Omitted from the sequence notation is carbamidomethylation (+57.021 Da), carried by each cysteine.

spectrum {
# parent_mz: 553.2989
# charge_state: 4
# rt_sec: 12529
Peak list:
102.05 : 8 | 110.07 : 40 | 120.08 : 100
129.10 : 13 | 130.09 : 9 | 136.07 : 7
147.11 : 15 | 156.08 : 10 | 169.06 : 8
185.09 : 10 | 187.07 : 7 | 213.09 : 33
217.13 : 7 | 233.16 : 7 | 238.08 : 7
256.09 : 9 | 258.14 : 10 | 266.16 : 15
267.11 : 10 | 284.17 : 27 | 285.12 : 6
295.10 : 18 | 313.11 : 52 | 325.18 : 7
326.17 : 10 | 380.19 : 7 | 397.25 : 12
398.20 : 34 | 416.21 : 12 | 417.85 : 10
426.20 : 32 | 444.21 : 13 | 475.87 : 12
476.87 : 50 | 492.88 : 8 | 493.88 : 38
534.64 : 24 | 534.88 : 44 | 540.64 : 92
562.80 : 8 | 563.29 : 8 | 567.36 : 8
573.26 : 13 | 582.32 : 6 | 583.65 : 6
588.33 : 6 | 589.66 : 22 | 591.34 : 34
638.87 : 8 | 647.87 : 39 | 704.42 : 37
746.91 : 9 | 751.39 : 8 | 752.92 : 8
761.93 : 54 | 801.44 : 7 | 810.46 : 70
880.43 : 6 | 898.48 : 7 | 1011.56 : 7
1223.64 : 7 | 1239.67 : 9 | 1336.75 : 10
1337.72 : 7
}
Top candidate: EGSGLFPDLLVRETEAVIHK
How sure: 0.99
Molecular formula: C99H160N26O31
Calculated monoisotopic mass: 2209.1743 Da
Matched intensity: 67%
Cleavages seen: 11 of 19
Protein match: Dynein axonemal assembly factor 5 (DNAAF5, Q86Y56)
Position in protein: 815-834
What each peak is: 102.05 -> a1, 110.07 -> immonium H, 120.08 -> immonium F, 129.10 -> y1-18, 130.09 -> y1-17, 147.11 -> y1, 169.06 -> b2-18, 185.09 -> PD-28 internal, 187.07 -> b2, 213.09 -> PD internal, 256.09 -> b3-18, 258.14 -> SGL internal, 266.16 -> y2-18, 284.17 -> y2, 313.11 -> b4-18, 326.17 -> PDL internal, 397.25 -> y3, 416.21 -> a5, 426.20 -> b5-18, 444.21 -> b5, 540.64 -> y14^3, 567.36 -> y5, 573.26 -> b6-18, 582.32 -> y10-18^2, 589.66 -> y15^3, 591.34 -> y10^2, 638.87 -> y11-18^2, 647.87 -> y11^2, 704.42 -> y12^2, 752.92 -> y13-18^2, 761.93 -> y13^2, 810.46 -> y14^2

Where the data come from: The sample was obtained from Homo sapiens. Proteins were cut into peptides with trypsin. MS2 fragmentation method: HCD.